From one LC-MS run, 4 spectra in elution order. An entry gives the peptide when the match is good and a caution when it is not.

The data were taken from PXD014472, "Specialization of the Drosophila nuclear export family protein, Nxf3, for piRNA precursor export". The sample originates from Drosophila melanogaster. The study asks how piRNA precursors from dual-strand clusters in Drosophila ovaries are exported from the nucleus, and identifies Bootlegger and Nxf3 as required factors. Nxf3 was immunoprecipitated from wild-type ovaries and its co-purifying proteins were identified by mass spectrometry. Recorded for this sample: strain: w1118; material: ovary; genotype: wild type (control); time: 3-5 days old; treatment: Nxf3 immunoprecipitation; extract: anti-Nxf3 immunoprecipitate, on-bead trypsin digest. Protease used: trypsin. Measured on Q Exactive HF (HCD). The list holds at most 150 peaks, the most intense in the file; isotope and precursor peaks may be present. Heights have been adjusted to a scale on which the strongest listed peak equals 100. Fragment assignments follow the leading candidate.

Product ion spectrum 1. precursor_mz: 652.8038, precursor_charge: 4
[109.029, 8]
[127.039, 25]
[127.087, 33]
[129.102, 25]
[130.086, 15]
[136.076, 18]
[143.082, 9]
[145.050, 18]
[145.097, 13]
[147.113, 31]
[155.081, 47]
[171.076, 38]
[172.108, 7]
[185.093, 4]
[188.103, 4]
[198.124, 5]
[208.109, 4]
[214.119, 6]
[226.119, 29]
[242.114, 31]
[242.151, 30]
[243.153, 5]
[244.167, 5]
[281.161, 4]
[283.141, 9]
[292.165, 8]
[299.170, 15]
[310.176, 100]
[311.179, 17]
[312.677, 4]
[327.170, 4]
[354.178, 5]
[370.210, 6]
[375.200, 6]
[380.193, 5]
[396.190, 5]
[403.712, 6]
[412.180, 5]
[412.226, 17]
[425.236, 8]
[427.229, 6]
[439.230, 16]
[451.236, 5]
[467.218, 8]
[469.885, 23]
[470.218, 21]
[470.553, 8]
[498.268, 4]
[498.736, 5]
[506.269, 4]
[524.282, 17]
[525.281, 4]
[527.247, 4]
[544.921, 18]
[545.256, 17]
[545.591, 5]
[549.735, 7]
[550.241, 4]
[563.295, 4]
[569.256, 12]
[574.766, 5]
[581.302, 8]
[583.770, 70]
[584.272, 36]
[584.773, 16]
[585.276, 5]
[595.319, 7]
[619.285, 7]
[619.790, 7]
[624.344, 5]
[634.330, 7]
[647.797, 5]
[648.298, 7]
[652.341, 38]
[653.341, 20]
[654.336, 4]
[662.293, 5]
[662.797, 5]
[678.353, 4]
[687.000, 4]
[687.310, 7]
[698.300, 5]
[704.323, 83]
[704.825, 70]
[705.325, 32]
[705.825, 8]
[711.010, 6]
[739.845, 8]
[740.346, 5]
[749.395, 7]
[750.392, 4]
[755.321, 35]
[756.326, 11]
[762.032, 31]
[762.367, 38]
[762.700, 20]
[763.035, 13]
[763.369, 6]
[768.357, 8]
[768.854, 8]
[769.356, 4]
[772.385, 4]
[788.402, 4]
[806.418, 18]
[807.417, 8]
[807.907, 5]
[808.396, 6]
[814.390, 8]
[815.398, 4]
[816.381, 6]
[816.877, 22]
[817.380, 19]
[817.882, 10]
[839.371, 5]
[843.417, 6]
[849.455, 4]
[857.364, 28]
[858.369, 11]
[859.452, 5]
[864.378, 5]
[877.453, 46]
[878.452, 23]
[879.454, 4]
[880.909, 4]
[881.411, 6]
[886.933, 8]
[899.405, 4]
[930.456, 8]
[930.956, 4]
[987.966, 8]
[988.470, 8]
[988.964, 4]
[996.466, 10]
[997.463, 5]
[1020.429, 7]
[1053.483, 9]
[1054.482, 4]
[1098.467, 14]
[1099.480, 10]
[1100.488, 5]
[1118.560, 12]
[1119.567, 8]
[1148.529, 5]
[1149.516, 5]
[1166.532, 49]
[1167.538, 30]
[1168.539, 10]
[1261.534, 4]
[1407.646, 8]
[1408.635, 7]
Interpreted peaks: no assignments
Peptide matches: no confident match

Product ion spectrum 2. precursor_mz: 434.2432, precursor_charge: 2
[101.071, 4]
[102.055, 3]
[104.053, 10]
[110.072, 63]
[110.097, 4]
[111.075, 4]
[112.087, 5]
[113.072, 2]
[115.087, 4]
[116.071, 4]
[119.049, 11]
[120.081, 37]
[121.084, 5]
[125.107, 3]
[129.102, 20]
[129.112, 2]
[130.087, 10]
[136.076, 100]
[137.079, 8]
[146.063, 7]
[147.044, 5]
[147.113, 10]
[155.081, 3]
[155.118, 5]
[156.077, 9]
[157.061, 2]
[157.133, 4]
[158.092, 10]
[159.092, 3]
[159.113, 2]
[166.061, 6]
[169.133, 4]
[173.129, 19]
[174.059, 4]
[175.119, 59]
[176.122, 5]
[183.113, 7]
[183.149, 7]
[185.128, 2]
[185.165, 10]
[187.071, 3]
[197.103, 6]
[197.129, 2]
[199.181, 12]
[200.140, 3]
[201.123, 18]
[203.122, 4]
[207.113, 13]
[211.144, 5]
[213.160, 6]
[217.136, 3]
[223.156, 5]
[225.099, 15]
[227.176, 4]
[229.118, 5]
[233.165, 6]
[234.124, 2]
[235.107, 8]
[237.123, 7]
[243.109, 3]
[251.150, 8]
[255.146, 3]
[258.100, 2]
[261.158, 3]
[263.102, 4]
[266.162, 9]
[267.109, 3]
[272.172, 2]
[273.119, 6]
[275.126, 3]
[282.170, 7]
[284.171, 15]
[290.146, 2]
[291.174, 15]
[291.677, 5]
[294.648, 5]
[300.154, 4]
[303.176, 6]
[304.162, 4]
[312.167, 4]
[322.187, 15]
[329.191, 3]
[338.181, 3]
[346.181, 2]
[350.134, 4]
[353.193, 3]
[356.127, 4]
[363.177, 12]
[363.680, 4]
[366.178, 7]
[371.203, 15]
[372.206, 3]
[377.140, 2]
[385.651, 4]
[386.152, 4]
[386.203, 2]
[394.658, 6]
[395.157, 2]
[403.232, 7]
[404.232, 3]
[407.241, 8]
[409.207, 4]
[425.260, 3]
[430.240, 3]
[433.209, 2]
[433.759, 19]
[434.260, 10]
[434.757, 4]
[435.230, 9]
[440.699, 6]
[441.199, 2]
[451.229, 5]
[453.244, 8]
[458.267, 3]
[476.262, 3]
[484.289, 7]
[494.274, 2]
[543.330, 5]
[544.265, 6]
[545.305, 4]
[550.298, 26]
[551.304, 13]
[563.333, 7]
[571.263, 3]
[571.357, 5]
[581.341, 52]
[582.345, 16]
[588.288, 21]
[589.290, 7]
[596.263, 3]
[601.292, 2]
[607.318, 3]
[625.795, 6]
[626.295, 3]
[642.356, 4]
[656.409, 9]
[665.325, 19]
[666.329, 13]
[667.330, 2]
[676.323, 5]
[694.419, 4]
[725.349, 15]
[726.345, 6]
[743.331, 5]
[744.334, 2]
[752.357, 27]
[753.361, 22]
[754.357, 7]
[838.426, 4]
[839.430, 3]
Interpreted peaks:
y1 147.113
y2 284.171
y3 371.203
y4 484.289
y5 581.341
y5^2 291.174
y6 694.419
b1 174.059
y1-H2O 129.102
y1-NH3 130.087
y2-H2O 266.162
y3-H2O 353.193
y5-H2O 563.333
y5-H2O^2 282.170
a1 146.063
int. LSH 338.181
M immonium 104.053
H immonium 110.072
H immonium isotope 111.075
y5^2 isotope 291.677
y3 isotope 372.206
y5 isotope 582.345
Peptide matches:
* [Acetyl]-MIPLSHK | 98%
Taxon: Drosophila melanogaster
Another precursor seems to contribute: YADLLHHEFR, 3+, precursor 434.22. Ions: y1 175.119, b2 235.107, y2 322.187, b3 350.134, y3 451.229, y4 588.288, y5 725.349, y6 838.426

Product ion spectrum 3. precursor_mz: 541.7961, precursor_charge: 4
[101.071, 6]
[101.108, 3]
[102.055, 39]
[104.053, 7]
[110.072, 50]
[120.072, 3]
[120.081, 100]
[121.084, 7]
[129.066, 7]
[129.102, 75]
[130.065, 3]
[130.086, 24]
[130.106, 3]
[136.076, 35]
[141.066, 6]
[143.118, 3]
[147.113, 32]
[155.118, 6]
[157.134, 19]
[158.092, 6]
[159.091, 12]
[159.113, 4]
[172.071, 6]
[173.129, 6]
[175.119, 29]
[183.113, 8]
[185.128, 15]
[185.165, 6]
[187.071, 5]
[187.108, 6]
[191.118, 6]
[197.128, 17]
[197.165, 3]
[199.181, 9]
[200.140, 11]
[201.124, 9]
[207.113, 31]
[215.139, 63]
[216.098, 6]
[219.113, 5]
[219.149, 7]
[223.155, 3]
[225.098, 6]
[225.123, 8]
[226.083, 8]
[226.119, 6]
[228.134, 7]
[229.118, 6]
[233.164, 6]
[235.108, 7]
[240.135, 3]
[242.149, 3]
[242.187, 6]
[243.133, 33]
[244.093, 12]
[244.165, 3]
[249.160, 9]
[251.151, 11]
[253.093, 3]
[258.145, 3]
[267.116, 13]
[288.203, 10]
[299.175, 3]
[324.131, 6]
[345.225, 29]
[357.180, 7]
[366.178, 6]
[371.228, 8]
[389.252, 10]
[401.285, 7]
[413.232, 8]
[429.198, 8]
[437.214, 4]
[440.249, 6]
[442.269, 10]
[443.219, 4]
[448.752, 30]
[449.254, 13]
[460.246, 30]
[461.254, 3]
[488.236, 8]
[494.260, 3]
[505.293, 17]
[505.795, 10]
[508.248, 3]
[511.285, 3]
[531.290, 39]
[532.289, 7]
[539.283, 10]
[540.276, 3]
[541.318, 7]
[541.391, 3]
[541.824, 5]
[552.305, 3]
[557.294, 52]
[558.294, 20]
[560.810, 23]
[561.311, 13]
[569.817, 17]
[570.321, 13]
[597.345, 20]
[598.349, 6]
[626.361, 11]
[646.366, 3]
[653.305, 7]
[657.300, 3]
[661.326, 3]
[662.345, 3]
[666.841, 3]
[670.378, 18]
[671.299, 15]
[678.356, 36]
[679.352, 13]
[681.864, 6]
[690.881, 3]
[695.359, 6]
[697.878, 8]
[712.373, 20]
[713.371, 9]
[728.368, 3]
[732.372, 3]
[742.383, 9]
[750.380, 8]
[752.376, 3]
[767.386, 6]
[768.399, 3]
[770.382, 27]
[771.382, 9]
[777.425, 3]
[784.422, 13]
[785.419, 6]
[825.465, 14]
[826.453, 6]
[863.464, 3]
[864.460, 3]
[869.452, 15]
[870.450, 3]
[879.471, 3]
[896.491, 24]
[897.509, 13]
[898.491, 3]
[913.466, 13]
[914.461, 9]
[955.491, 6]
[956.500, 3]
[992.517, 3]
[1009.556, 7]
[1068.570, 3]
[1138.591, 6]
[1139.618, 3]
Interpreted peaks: no assignments
Peptide matches: no reliable match

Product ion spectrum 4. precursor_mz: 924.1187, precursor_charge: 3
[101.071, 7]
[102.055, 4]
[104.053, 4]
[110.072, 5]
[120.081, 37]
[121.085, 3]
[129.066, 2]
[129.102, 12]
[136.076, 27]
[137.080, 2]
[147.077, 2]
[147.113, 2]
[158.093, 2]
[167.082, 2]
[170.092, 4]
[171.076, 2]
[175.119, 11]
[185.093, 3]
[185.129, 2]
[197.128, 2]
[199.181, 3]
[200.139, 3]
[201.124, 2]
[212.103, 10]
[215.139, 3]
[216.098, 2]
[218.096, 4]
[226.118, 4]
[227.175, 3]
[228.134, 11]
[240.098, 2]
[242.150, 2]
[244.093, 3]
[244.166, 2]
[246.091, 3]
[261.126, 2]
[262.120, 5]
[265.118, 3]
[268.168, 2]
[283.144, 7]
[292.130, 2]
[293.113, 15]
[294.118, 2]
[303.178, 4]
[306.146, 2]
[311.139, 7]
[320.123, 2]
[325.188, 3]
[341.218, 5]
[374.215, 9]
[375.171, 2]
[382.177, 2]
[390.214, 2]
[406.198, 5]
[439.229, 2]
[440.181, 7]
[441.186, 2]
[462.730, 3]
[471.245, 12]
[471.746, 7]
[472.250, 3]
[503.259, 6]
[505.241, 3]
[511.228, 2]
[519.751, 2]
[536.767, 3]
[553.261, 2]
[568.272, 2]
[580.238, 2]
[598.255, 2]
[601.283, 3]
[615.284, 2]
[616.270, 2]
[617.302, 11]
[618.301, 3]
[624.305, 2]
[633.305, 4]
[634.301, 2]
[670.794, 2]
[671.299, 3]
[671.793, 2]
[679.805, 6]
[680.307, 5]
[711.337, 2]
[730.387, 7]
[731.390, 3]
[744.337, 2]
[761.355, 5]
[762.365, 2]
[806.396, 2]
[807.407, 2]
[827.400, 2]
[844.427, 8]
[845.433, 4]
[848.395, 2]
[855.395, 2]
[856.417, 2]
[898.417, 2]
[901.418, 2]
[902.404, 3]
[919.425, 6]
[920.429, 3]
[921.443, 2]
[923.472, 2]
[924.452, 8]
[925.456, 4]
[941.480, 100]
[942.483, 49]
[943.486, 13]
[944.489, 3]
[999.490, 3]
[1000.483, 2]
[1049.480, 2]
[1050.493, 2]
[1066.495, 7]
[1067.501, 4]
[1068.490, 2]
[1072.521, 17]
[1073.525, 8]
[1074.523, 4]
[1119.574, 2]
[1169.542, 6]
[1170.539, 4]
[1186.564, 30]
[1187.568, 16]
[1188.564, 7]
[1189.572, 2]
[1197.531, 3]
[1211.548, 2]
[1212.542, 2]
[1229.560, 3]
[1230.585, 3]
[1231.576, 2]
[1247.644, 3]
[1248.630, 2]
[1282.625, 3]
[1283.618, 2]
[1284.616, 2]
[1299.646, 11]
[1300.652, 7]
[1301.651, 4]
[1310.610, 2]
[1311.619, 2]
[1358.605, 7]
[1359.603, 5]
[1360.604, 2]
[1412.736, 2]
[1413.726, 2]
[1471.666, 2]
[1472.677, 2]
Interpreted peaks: no assignments
Peptide matches: none found